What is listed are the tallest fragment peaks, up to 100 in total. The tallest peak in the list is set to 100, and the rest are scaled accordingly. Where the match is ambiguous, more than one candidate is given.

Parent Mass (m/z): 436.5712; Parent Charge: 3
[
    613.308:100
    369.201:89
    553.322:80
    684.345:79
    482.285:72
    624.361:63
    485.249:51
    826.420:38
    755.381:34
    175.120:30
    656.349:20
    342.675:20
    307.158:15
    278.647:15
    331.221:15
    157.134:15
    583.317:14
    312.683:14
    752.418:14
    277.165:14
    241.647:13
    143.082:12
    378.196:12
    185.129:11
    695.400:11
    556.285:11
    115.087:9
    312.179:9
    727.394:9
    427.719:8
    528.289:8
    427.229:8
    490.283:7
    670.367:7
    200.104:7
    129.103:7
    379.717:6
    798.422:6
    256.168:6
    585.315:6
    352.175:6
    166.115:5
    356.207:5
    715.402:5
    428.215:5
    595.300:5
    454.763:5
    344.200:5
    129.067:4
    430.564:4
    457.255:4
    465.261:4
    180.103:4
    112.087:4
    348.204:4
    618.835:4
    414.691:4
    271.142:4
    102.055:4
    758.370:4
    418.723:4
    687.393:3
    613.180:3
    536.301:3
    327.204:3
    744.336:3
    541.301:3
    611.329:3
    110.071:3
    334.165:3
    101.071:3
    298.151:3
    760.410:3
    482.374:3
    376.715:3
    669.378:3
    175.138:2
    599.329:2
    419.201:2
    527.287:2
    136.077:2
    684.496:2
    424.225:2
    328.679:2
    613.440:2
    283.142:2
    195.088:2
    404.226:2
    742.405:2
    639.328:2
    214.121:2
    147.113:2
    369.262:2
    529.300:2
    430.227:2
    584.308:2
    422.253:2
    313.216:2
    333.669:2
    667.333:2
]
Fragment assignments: 175.120 (y1 +R) | 312.179 (y2 +H) | 369.201 (y3 +G) | 482.285 (y4 +I) | 241.647 (y4++) | 553.322 (y5 +A) | 277.165 (y5++) | 624.361 (y6 +A) | 312.683 (y6++) | 695.400 (y7 +A) | 348.204 (y7++) | 752.418 (y8 +G) | 376.715 (y8++) | 356.207 (b4) | 485.249 (b5 +E) | 556.285 (b6 +A) | 278.647 (b6++) | 613.308 (b7 +G) | 307.158 (b7++) | 684.345 (b8 +A) | 342.675 (b8++) | 755.381 (b9 +A) | 378.196 (b9++) | 826.420 (b10 +A) | 352.175 (y3-NH3) | 465.261 (y4-NH3) | 536.301 (y5-NH3) | 595.300 (b7-H2O) | 298.151 (b7-H2O++) | 333.669 (b8-H2O++) | 334.165 (b8-NH3++) | 457.255 (a5) | 528.289 (a6) | 585.315 (a7) | 656.349 (a8) | 798.422 (a10) | 430.564 (p-H2O+++) | 101.071 (internal-AG-CO) | 115.087 (internal-AA-CO) | 129.067 (internal-AG) | 143.082 (internal-AA) | 195.088 (internal-GH) | 200.104 (internal-AAG) | 214.121 (internal-AAA) | 271.142 (internal-AGAA) | 102.055 (imm. E) | 110.071 (imm. H) | 112.087 (imm. R-NH3)
Candidate: RAAGEAGAAAIGHR (0.99)
Intensity explained: 80%
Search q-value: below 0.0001
Order taken from the database: R1-G4
Further peaks fit a co-eluting peptide: LAAAVDRR/2 at m/z 436.26, with 185.129 (b2) | 256.168 (b3) | 327.204 (b4) | 331.221 (y2) | 541.301 (b6) | 687.393 (y6)

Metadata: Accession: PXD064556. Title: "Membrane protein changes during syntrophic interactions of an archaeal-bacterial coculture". Organisms in this study: Nitratidesulfovibrio vulgaris str. Hildenborough and Methanococcus maripaludis S2. Sample details: material: whole cells; medium: CCMA medium, anaerobic, 37 °C; time: stationary phase. The proteins were cleaved with trypsin. How were the spectra acquired? On Orbitrap Exploris 480, using HCD.